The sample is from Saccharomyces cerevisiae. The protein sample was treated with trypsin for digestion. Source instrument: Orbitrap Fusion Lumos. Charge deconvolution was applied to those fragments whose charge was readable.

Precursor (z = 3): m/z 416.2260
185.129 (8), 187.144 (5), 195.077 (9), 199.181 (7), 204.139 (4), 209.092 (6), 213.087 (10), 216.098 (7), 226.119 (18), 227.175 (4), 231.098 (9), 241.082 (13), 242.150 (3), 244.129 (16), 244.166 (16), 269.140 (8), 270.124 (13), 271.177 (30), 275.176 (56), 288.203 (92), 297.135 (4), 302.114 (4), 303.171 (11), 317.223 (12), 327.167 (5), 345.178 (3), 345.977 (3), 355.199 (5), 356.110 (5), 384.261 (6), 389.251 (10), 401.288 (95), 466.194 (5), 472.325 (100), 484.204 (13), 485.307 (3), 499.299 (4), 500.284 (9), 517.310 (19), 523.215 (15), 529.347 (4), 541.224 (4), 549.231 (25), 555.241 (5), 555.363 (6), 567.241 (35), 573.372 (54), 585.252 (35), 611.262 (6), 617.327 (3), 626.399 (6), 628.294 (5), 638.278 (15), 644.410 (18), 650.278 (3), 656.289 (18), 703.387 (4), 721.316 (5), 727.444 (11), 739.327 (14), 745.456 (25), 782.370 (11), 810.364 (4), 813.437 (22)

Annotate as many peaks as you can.
185.129,AI internal
199.181,IL-28 internal
227.175,IL internal
231.098,a2
241.082,b2-18
244.129,DK internal
271.177,y2-17
288.203,y2
327.167,DKT-18 internal
345.178,DKT internal
356.110,b3-18
384.261,y3-17
401.288,y3
472.325,y4
484.204,b4-18
555.363,y5-18
573.372,y5
585.252,b5-18
626.399,y6-18
644.410,y6
656.289,b6-18
727.444,y7-18
745.456,y7

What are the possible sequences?
- EEDKTATAILR - 99%